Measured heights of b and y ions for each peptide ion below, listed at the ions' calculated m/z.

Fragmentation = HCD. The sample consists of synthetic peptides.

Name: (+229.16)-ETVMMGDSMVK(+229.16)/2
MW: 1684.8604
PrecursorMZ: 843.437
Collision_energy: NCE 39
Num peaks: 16
359.213 98 b1+
376.276 76 y1+
460.260 100 b2+
475.344 21 y2+
559.329 74 b3+
606.385 9 y3+
690.369 49 b4+
693.417 28 y4+
821.410 13 b5+
865.465 12 y6+
878.431 6 b6+
993.458 29 b7+
996.506 7 y7+
1080.490 11 b8+
1127.546 4 y8+
1211.531 4 b9+

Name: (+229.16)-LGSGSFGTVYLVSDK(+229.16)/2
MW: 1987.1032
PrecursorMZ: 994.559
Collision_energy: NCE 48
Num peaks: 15
343.254 71 b1+
376.276 100 y1+
400.276 44 b2+
487.308 36 b3+
491.303 16 y2+
544.329 38 b4+
578.335 32 y3+
631.361 53 b5+
677.403 13 y4+
778.430 22 b6+
835.451 52 b7+
936.499 57 b8+
1035.567 23 b9+
1198.631 9 b10+
1311.715 5 b11+

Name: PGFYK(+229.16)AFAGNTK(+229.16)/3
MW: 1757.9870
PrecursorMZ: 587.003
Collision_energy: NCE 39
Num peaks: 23
155.081 56 b2+
302.150 31 b3+
376.276 37 y1+
411.739 46 b5++
447.258 24 b6++
465.213 4 b4+
477.323 33 y2+
520.792 4 b7++
556.311 2 b8++
591.366 19 y3+
641.843 2 b10++
647.898 28 y8++
648.388 100 y4+
719.425 87 y5+
729.429 24 y9++
802.964 16 y10++
822.471 7 b5+
831.474 28 y11++
866.493 26 y6+
893.508 4 b6+
937.530 16 y7+
1040.577 2 b7+
1111.614 2 b8+

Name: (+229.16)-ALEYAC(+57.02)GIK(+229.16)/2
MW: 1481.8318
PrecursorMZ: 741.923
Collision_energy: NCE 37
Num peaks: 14
301.207 85 b1+
376.276 79 y1+
414.291 51 b2+
489.360 14 y2+
543.334 100 b3+
546.381 41 y3+
706.412 99 y4+
777.449 82 y5+
937.465 21 b6+
940.512 39 y6+
994.487 37 b7+
1069.555 26 y7+
1107.571 19 b8+
1182.639 23 y8+

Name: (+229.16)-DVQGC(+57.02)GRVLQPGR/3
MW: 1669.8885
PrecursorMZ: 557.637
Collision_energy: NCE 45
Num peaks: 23
165.100 1 y3++
175.119 100 y1+
232.140 9 y2+
329.193 76 y3+
345.197 67 b1+
441.767 4 y8++
444.266 50 b2+
457.252 16 y4+
501.753 34 b7++
521.782 3 y9++
550.293 3 y10++
551.287 20 b8++
570.336 40 y5+
572.324 42 b3+
607.829 15 b9++
614.322 3 y11++
629.346 29 b4+
663.857 33 y12++
669.404 32 y6+
671.859 10 b10++
748.896 4 b12++
789.376 10 b5+
846.398 9 b6+

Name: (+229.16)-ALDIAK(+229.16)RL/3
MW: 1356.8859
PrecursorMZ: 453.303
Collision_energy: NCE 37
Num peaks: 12
132.102 1 y1+
288.203 2 y2+
301.207 12 b1+
358.753 64 y4++
414.291 11 b2+
415.295 87 y5++
472.808 5 y6++
529.318 100 b3+
535.852 17 b6++
642.402 9 b4+
713.440 3 b5+
716.498 1 y4+

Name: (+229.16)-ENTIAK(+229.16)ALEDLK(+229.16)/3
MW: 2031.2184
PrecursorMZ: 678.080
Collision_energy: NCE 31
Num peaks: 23
359.213 12 b1+
376.276 14 y1+
473.256 4 b2+
489.360 59 y2+
558.345 26 b6++
574.303 6 b3+
593.863 28 b7++
604.387 19 y3+
637.908 9 y7++
650.405 34 b8++
673.426 17 y8++
687.387 8 b4+
714.927 26 b9++
729.968 9 y9++
733.429 18 y4+
758.425 6 b5+
772.440 100 b10++
780.492 6 y10++
828.982 13 b11++
837.514 21 y11++
846.513 13 y5+
917.551 13 y6+
1345.846 1 y8+

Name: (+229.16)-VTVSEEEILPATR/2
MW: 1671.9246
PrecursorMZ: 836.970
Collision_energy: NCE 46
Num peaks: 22
175.119 96 y1+
276.167 19 y2+
329.239 100 b1+
347.204 6 y3+
400.237 4 y7++
430.286 80 b2+
444.257 66 y4+
529.355 41 b3+
557.341 20 y5+
616.387 33 b4+
670.425 19 y6+
745.429 56 b5+
799.467 13 y7+
874.472 67 b6+
928.510 10 y8+
1003.515 48 b7+
1057.552 2 y9+
1116.599 5 b8+
1144.584 7 y10+
1243.653 4 y11+
1344.701 5 y12+
1498.820 2 b12+

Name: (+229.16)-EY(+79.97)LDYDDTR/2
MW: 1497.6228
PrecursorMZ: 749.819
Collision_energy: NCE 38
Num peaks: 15
175.119 12 y1+
276.167 100 y2+
359.213 11 b1+
391.194 13 y3+
506.221 2 y4+
602.242 7 b2+
669.284 15 y5+
715.327 4 b3+
784.311 1 y6+
830.353 21 b4+
897.395 1 y7+
993.417 2 b5+
1108.444 8 b6+
1140.425 1 y8+
1223.471 11 b7+

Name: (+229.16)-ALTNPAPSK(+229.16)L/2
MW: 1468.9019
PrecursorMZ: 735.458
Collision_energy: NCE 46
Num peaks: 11
301.207 96 b1+
414.291 52 b2+
489.360 14 y2+
515.339 37 b3+
576.392 10 y3+
629.382 66 b4+
673.445 100 y4+
726.435 11 b5+
744.482 16 y5+
797.472 10 b6+
841.534 27 y6+

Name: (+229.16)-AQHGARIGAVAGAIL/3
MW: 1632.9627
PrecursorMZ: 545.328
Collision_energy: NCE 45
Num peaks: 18
132.102 24 y1+
245.186 12 y2+
283.666 3 b3++
301.207 29 b1+
312.177 6 b4++
347.695 5 b5++
425.746 11 b6++
429.266 23 b2+
510.799 15 b8++
546.317 73 b9++
566.325 8 b3+
595.851 63 b10++
623.346 7 b4+
631.370 51 b11++
659.881 100 b12++
694.383 6 b5+
695.399 8 b13++
1318.754 4 b12+

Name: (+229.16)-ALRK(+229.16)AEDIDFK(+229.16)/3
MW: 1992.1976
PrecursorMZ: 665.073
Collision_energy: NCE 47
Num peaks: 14
301.207 74 b1+
376.276 75 y1+
414.291 38 b2+
499.847 5 b5++
523.344 100 y2+
564.369 18 b6++
570.393 36 b3+
621.882 59 b7++
638.371 19 y3+
735.938 25 b9++
751.455 27 y4+
866.482 5 y5+
1066.562 6 y7+
1242.757 16 b7+

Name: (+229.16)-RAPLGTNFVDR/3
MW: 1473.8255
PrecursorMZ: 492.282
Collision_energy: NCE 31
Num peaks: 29
175.119 66 y1+
193.639 7 b1++
229.158 6 b2++
268.645 1 y4++
277.684 2 b3++
290.146 5 y2+
334.226 4 b4++
362.737 5 b5++
376.190 1 y6++
386.271 2 b1+
389.214 10 y3+
413.261 4 b6++
470.282 29 b7++
509.769 2 y9++
536.283 13 y4+
543.817 32 b8++
593.351 16 b9++
650.326 14 y5+
650.864 100 b10++
667.445 1 b4+
724.467 2 b5+
751.373 5 y6+
808.395 20 y7+
825.514 1 b6+
921.479 3 y8+
939.557 3 b7+
1018.532 8 y9+
1086.626 2 b8+
1089.569 2 y10+